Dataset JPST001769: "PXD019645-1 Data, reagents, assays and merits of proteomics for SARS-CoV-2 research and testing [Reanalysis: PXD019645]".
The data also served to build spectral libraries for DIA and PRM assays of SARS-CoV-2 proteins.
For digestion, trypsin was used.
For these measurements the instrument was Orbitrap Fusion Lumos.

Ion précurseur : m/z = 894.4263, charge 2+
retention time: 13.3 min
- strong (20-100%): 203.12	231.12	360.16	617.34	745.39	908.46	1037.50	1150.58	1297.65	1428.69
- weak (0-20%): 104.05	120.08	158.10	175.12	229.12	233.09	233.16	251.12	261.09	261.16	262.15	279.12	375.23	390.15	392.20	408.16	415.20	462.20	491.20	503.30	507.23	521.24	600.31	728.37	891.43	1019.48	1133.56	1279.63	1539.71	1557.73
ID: MVEMFLEYQNQISR, probability 0.99
PTMs: none | Chemical formula: C78H122N20O24S2 | Monoisotopic mass: 1786.8382 Da | Bonds covered: 12 of 13 | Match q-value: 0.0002 | Observed mass: 1786.838 Da
Peak assignments:
1037.50,y8
1150.58,y9
908.46,y7
203.12,a2
360.16,b3
1297.65,y10
231.12,b2
1428.69,y11
745.39,y6
617.34,y5
1557.73,y12
261.09,internal EM
408.16,internal EMF
262.15,y2
1019.48,y8-H2O
175.12,y1
120.08,F immonium
279.12,internal MF
229.12,internal VE
491.20,b4
375.23,y3
251.12,internal MF-CO
104.05,M immonium
390.15,internal EMF-H2O
233.09,internal EM-CO
1133.56,y9-NH3
503.30,y4
507.23,internal VEMF
728.37,y6-NH3
891.43,y7-NH3
233.16,internal FL-CO
600.31,y5-NH3
392.20,internal MFL
521.24,internal EMFL
261.16,internal FL
1279.63,y10-H2O